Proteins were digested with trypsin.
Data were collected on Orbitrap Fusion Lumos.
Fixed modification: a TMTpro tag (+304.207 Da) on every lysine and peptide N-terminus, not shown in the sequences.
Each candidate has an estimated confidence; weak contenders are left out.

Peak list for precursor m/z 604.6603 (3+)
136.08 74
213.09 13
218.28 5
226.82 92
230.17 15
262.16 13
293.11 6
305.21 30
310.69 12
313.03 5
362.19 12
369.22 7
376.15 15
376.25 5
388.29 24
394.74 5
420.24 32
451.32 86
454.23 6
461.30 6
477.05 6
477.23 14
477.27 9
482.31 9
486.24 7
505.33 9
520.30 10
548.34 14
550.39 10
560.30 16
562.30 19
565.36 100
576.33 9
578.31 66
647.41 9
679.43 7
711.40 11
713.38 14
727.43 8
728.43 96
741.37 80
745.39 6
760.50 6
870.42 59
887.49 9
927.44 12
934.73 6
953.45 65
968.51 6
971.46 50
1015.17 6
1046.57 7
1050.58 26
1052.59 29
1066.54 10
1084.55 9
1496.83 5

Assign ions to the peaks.
451.32 = y(1) +K, 565.36 = y(2) +N, 728.43 = y(3) +Y, 420.24 = b(1) +D, 477.27 = b(2) +G, 578.31 = b(3) +T, 741.37 = b(4) +Y, 870.42 = b(5) +E, 971.46 = b(6) +T, 1084.55 = b(7) +I, 548.34 = y(2)-NH3, 711.40 = y(3)-NH3, 560.30 = b(3)-H2O, 953.45 = b(6)-H2O, 1066.54 = b(7)-H2O, 713.38 = a(4), 293.11 = int. YE, 136.08 = Y immonium, 305.21 = cleaved tag

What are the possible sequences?
DGTYETIYNK
Estimated probability: 99%

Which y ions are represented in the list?
y1, y2 and y3.

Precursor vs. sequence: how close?
Calculated m/z: 604.6606; error: -0.4 ppm.

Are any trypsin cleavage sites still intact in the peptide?
Zero missed sites.